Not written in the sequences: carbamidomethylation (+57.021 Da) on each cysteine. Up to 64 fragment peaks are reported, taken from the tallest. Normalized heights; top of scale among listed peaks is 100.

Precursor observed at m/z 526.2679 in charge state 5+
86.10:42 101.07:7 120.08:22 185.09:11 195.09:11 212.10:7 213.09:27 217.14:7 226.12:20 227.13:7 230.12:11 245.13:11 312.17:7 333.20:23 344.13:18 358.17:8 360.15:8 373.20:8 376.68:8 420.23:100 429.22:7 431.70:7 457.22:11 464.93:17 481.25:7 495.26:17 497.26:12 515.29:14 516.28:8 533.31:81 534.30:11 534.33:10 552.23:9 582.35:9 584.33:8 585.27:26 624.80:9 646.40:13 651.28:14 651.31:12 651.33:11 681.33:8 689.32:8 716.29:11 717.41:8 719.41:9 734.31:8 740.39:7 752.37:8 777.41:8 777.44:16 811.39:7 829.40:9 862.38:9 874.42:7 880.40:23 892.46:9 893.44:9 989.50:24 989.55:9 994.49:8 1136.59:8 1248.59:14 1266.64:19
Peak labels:
| m/z | ion |
|---|---|
| 86.10 | immonium L/I |
| 101.07 | immonium Q |
| 120.08 | immonium F |
| 185.09 | internal PD-CO |
| 195.09 | b2 |
| 212.10 | internal TQ-H2O |
| 213.09 | internal PD |
| 217.14 | internal MI-CO |
| 226.12 | internal PQ |
| 230.12 | internal TQ |
| 245.13 | internal MI |
| 333.20 | y3 |
| 344.13 | internal PDM |
| 376.68 | b7 2+ |
| 420.23 | y4 |
| 495.26 | y9 2+ |
| 497.26 | b9 2+ |
| 515.29 | y5-H2O |
| 516.28 | y5-NH3 |
| 533.31 | y5 |
| 552.23 | b5 |
| 585.27 | internal PQFPD |
| 646.40 | y6 |
| 651.31 | b6 |
| 777.44 | y7 |
| 811.39 | b15-NH3 2+ |
| 880.40 | b8 |
| 892.46 | y8 |
| 1136.59 | y10 |
| 1266.64 | b12 |
Match: GHNGWVTQIATTPQFPDMILSASR
Certainty: 0.99
Calculated monoisotopic mass: 2626.2962 Da | Precursor error: +2.6 ppm | Share of listed intensity explained: 65% | Bond coverage: 15 of 23 | Species: Homo sapiens | Neutral mass: 2626.303 Da | Residues whose order the peaks leave open: G1-H2, N3-W5, A10-T12, P13-Q14, A22-R24

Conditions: Material from Homo sapiens was analysed. Conditions of this sample: material: induced pluripotent stem cells; strain: 32R1-P32. Cleavage enzyme: trypsin. Instrument: TripleTOF 5600.